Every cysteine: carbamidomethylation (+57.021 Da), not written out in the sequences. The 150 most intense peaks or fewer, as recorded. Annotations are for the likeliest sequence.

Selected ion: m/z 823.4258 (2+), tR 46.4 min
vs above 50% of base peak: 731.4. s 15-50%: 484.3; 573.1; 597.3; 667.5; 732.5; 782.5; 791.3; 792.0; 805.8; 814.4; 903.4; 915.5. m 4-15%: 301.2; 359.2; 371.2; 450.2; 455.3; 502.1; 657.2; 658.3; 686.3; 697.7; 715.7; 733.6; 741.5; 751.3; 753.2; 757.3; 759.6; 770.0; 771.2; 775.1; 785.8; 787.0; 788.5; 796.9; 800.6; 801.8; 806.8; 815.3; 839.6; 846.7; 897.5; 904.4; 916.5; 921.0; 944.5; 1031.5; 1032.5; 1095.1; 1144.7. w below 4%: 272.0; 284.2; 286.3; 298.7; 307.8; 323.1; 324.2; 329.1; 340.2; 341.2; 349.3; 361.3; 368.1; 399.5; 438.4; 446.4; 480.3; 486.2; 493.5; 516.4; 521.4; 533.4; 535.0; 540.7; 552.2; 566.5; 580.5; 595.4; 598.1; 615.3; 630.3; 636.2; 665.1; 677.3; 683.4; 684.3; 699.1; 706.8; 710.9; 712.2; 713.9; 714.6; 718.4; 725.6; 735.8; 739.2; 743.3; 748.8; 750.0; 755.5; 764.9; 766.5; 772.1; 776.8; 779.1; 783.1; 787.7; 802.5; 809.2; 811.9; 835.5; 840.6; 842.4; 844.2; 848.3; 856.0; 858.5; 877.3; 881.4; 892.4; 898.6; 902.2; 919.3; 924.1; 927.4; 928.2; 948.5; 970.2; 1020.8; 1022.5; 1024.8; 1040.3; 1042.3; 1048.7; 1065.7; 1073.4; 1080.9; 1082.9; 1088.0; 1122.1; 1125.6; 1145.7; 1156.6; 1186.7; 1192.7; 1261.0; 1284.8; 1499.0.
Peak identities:
| m/z | ion |
|---|---|
| 450.2 | y3 |
| 521.4 | y4 |
| 731.4 | y6 |
| 903.4 | y8 |
| 1031.5 | y9 |
| 1144.7 | y10 |
| 573.1 | y10²⁺ |
| 715.7 | y13²⁺ |
| 502.1 | b5 |
| 615.3 | b6 |
| 800.6 | b8 |
| 915.5 | b9 |
| 1125.6 | b11 |
| 484.3 | b5-H2O |
| 597.3 | b6-H2O |
| 782.5 | b8-H2O |
| 897.5 | b9-H2O |
| 359.2 | a4 |
| 814.4 | precursor-H2O²⁺ |
| 732.5 | y6 13C |
| 801.8 | b8 13C |
| 898.6 | b9-H2O 13C |
| 904.4 | y8 13C |
| 916.5 | b9 13C |
| 1032.5 | y9 13C |
| 1145.7 | y10 13C |
Proposed peptide: ESGIDLKGDPLAM(ox)QR - firm
Mods: oxidation on M13 | Calculated monoisotopic mass: 1644.8141 Da | Mass error: +13.9 ppm | Share of listed intensity explained: 47% | Backbone bonds with an ion: 8 of 14 | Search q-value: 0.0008 | Neutral mass: 1644.837 Da

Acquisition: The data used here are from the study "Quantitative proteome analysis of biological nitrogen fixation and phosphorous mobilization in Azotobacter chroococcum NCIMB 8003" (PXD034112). The sample: organism: Azotobacter chroococcum; strain: NCIMB 8003; material: cells. The peptides result from digestion with trypsin. The instrument in this experiment was Orbitrap Fusion; ions were fragmented by CID. Fragment m/z values are accurate only to about 0.5.